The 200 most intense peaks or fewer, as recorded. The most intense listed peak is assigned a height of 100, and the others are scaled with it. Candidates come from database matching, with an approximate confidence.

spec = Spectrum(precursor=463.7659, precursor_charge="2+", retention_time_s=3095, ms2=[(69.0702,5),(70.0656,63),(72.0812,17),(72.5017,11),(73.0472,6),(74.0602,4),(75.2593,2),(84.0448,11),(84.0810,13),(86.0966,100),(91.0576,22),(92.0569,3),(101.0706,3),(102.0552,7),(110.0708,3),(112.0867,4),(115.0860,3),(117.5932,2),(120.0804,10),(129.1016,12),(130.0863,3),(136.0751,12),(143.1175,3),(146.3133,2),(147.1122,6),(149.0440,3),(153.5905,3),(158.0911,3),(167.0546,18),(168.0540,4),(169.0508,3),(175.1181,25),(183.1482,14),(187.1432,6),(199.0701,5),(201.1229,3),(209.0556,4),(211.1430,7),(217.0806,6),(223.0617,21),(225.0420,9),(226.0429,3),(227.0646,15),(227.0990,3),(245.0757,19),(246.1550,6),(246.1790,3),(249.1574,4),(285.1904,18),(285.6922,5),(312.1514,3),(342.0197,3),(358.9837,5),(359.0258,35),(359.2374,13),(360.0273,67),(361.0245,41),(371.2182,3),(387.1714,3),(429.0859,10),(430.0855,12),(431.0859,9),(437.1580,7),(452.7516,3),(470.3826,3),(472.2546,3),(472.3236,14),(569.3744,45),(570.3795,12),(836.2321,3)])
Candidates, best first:
* EDIPLLAR (fair)
* EDIPLIAR (speculative)
Mass alone cannot separate the I and L versions.
Measured neutral mass: 925.517 Da
Peak annotations, assuming the first: 70.0656 imm(P), 84.0448 imm(E-H2O), 86.0966 imm(L/I), 102.0552 a1, 112.0867 imm(R-NH3), 158.0911 y1-NH3, 175.1181 y1, 183.1482 int. IP-CO, 211.1430 int. IP, 217.0806 a2, 227.0646 b2-H2O, 245.0757 b2, 246.1550 y2, 285.1904 y5++, 285.6922 y5++ isotope, 359.2374 y3, 472.3236 y4, 569.3744 y5, 570.3795 y5 isotope

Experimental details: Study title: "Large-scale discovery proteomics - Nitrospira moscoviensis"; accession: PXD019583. Sample source (organism): Nitrospira moscoviensis. Sample details: run type: fraction series; strain: M-1; genome: NZ_CP011801.1; material: cells; medium: NOB mineral salts medium with nitrite; setting: membrane bioreactor, steady state; extract: soluble protein fraction, high pH reversed-phase fractionated; fraction: high pH fraction 3. Proteins were digested with trypsin. Mass spectrometer: Q Exactive.